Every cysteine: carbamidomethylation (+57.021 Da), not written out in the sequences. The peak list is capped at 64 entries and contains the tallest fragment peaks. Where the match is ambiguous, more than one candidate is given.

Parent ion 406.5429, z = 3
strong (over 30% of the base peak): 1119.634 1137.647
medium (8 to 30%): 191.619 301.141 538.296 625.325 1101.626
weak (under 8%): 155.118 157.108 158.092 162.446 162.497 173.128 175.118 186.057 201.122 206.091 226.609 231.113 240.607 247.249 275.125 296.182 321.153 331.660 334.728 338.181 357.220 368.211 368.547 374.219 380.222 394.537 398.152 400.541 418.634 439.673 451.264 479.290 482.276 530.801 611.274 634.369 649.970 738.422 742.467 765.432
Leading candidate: RRS[Phospho]LSSLYR - 0.99
Modifications: phosphorylation on S3
Calculated monoisotopic mass: 1216.6078 Da
Error: -0.7 ppm
Explained intensity: 23%
Cleavages seen: 7 of 8
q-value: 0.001
Order not shown by the fragments: none
Matched peaks: b2^2 (157.108) | y1-NH3 (158.092) | y1 (175.118) | b3-H3PO4^2 (191.619) | b3^2 (240.607) | b2-NH3 (296.182) | y2-NH3 (321.153) | b5-H2O^2 (331.660) | y2 (338.181) | parent-H2O^3 (400.541) | y3 (451.264) | y4 (538.296) | y5 (625.325)

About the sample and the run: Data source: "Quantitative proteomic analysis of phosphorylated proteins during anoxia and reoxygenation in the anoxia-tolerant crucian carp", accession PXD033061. The sample derives from Carassius carassius. Brain tissue lysed, acetone-precipitated, reduced, alkylated and trypsin-digested; phosphopeptides enriched on TiO2; nano-LC C18 50 cm, 180 min gradient; Q Exactive data-dependent top-10 HCD, label-free quantitation. Recorded for this sample: material: brain; extract: phosphopeptides (TiO2 enrichment). Proteins were cut into peptides with trypsin. Recorded on Q Exactive.